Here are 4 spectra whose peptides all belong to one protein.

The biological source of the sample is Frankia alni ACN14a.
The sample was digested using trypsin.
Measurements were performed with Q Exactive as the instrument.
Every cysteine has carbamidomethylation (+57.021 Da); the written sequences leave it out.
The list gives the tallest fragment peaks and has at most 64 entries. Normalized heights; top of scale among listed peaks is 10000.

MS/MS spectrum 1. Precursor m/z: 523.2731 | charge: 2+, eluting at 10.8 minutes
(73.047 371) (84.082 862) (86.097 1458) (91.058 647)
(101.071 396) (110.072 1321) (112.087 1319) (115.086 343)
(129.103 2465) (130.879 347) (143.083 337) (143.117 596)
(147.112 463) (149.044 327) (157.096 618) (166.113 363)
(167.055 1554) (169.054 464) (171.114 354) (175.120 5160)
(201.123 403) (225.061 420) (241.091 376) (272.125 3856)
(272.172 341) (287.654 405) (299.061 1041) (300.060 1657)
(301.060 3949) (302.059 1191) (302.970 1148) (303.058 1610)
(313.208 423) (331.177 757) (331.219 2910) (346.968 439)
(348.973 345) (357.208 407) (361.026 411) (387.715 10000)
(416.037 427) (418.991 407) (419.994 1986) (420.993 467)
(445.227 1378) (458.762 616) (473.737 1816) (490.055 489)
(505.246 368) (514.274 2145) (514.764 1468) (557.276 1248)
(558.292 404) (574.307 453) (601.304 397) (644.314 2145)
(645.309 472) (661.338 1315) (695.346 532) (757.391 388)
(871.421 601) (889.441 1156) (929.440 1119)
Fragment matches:
ion	m/z
immonium L/I	86.097
immonium R-NH3	112.087
a2	129.103
b2	157.096
y1	175.120
int LS	201.123
b3	272.125
y5²⁺	287.654
y2-H2O	313.208
y6²⁺	331.177
y2	331.219
y7²⁺	387.715
y8²⁺	445.227
y9²⁺	473.737
precursor-H2O²⁺	514.274
precursor-NH3²⁺	514.764
y5-NH3	557.276
y5	574.307
y6-NH3	644.314
y6	661.338
y7-NH3	757.391
b9	871.421
y8	889.441
y9-NH3	929.440
Best candidate: VGDLSGGERR
Conf.: secure

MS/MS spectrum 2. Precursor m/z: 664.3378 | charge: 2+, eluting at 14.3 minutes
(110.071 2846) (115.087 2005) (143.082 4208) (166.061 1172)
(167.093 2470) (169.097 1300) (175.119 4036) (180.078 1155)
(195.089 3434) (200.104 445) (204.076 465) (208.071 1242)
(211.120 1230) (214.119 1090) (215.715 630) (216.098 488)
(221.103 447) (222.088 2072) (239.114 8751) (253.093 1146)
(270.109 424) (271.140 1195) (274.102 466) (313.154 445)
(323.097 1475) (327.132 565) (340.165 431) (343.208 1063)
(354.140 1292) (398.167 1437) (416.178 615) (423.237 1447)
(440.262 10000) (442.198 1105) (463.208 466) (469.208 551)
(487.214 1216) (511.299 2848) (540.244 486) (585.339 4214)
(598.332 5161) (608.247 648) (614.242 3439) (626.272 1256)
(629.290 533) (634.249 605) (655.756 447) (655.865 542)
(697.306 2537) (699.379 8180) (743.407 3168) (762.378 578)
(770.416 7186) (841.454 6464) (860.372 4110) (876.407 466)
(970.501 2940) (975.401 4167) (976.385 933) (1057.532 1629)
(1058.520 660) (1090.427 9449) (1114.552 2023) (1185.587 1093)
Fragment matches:
ion	m/z
a2	115.087
b2	143.082
int AP	169.097
y1	175.119
int AAG	200.104
b3	214.119
int AGS	216.098
b4	271.140
int GSE	274.102
b5-H2O	340.165
y3	343.208
y4-NH3	423.237
y4	440.262
b6-H2O	469.208
b6	487.214
y5	511.299
b7-H2O	540.244
y6	598.332
b8	629.290
y7	699.379
y8	770.416
y9	841.454
y10	970.501
y11	1057.532
y12	1114.552
y13	1185.587
Best candidate: AAAGSEAATSAPPAR
Conf.: probable

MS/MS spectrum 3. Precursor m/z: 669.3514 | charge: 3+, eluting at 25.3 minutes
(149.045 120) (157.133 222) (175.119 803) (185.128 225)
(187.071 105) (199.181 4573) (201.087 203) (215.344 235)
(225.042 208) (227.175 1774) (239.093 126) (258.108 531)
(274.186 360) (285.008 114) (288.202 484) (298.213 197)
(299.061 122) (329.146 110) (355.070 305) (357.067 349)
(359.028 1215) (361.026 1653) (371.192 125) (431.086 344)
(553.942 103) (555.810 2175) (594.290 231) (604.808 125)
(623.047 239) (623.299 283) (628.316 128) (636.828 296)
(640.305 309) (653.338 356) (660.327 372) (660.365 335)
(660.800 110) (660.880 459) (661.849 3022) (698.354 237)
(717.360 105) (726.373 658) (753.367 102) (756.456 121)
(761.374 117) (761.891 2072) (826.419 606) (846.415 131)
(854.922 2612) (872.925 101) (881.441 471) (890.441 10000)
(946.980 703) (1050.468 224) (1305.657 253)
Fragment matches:
ion	m/z
int IA-CO	157.133
y1	175.119
int IA	185.128
int GE	187.071
a2	199.181
int EA	201.087
b2	227.175
int AGE	258.108
b3	298.213
int AGEA	329.146
int IAGE	371.192
y11²⁺	555.810
y12-NH3²⁺	604.808
y6	628.316
y13-NH3²⁺	653.338
y13²⁺	661.849
y14-H2O²⁺	717.360
y14²⁺	726.373
y15²⁺	761.891
y16²⁺	826.419
y17-NH3²⁺	846.415
y17²⁺	854.922
y18-H2O²⁺	881.441
y18²⁺	890.441
y19²⁺	946.980
y13-NH3	1305.657
Best candidate: IIAGEAEPDAGRVVHAGSTR
Conf.: secure

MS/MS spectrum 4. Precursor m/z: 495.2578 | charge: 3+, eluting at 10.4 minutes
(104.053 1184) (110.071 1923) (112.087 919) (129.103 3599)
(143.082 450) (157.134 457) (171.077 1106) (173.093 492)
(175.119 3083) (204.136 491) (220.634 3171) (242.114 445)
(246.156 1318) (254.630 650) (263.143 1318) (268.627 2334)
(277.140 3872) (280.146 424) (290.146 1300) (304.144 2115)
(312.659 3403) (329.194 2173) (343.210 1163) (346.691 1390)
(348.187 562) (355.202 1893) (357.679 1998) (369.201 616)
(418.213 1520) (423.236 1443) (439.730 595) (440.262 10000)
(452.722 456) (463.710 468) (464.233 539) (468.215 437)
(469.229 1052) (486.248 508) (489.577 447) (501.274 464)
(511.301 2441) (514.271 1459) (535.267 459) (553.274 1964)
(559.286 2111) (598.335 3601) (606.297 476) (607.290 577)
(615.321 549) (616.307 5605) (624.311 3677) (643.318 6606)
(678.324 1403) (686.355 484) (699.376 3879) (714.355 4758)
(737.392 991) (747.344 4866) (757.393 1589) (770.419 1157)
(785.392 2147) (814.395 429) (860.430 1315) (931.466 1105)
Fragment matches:
ion	m/z
immonium R-NH3	112.087
int AA	143.082
int AT	173.093
y1	175.119
y4²⁺	220.634
y2	246.156
y3	343.210
b8²⁺	357.679
y4-NH3	423.236
y4	440.262
y5	511.301
b6	514.271
y6	598.335
a7	615.321
b7	643.318
a8	686.355
y7	699.376
b8	714.355
a9	757.393
y8	770.419
b9	785.392
Best candidate: RAAAGSEAATSAPPAR
Conf.: secure

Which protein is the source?
ABC transporter ATP-binding subunit (FRAAL6277, Q0RCC6).

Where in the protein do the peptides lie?
IIAGEAEPDAGRVVHAGSTR (50-69), VGDLSGGERR (403-412), RAAAGSEAATSAPPAR (495-510), AAAGSEAATSAPPAR (496-510).

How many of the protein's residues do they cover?
Of 655 residues, they cover 46 (7%).